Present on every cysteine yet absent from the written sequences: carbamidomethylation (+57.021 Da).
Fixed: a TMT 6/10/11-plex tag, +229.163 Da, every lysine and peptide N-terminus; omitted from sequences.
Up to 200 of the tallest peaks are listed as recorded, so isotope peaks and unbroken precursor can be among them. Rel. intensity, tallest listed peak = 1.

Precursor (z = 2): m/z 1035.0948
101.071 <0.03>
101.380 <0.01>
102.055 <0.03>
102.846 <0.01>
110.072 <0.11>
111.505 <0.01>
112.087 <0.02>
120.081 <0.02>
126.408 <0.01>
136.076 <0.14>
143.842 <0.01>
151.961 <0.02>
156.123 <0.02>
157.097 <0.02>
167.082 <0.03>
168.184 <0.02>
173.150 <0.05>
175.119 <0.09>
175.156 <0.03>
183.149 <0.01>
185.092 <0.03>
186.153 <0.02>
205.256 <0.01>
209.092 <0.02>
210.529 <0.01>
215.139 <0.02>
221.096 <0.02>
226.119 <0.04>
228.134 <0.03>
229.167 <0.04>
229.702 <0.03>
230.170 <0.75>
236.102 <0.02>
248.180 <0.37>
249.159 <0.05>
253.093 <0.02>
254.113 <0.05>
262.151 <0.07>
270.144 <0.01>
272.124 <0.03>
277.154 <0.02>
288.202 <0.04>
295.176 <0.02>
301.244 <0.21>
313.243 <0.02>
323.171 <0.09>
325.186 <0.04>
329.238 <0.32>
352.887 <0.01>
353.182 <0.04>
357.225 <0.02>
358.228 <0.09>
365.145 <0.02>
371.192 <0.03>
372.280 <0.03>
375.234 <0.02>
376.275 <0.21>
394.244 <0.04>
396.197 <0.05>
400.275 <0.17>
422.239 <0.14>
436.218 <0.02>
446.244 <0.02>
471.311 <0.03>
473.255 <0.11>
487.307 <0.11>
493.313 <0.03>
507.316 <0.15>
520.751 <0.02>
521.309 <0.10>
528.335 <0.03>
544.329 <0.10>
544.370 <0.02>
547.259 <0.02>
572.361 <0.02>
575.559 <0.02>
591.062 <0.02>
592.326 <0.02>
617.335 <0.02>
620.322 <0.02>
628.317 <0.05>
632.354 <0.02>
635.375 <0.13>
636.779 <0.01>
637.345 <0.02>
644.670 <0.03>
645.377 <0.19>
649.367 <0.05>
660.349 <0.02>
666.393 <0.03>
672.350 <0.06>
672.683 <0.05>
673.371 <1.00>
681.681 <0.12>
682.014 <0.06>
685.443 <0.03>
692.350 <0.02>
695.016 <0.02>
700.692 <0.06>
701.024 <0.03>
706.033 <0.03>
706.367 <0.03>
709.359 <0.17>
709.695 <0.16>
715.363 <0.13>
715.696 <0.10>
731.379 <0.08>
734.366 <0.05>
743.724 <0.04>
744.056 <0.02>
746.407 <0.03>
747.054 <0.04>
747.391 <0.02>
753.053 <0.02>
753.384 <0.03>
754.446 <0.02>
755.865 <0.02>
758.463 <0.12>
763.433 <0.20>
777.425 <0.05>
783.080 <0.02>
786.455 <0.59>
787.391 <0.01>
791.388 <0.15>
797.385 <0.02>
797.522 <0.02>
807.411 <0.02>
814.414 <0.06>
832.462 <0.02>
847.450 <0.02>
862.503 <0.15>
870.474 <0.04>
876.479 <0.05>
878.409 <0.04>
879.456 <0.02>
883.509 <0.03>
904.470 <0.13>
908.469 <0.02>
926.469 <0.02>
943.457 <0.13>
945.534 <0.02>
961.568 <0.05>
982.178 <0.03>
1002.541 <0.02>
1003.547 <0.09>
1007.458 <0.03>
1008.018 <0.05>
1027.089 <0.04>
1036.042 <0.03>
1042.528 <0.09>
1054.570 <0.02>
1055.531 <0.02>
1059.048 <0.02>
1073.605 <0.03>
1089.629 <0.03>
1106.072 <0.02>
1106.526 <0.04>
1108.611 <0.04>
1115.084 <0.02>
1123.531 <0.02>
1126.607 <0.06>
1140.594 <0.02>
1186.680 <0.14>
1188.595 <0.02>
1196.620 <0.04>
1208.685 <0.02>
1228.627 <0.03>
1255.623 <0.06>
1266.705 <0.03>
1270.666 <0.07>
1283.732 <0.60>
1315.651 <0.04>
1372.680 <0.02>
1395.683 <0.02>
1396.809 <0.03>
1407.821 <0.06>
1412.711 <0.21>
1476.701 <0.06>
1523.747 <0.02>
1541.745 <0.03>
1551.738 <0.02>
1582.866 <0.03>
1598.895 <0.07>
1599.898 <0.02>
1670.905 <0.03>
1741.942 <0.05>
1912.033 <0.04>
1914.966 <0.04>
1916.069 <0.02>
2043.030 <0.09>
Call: VASGEIPPQVVQQMK
Certainty: very strong
Modified residues: only the fixed ones | Theoretical neutral mass: 2068.1756 Da | Mass error: -0.3 ppm | Share of listed intensity explained: 48% | Cleavages seen: 14 of 14 | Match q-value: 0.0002 | Neutral mass: 2068.175 Da | Order not fixed by the main ion series: none
Annotated peaks:
y1: 376.275
y2: 507.316
y3: 635.375
y4: 763.433
y5: 862.503
y6: 961.568
y7: 1089.629
y8: 1186.680
y9: 1283.732
y10: 1396.809
b1: 329.238
b2: 400.275
b3: 487.307
b4: 544.329
b5: 673.371
b6: 786.455
b7: 883.509
b9: 1108.611
y4-NH3: 746.407
y9-NH3: 1266.705
a1: 301.244
a2: 372.280
a5: 645.377
a6: 758.463
int PQ: 226.119
int QV: 228.134
int PPQ: 323.171
int PQV: 325.186
int PPQV: 422.239
int PPQVV: 521.309
int PPQVVQ: 649.367
imm(Q): 101.071
imm(E): 102.055
whole tag: 230.170

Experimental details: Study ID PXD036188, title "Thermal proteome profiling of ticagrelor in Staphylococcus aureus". Origin (species): Staphylococcus aureus. Experimental condition: tmt mix: ticagrelor doses and temperatures (2D thermal proteome profiling). Proteolysis: trypsin. Acquired on Q Exactive.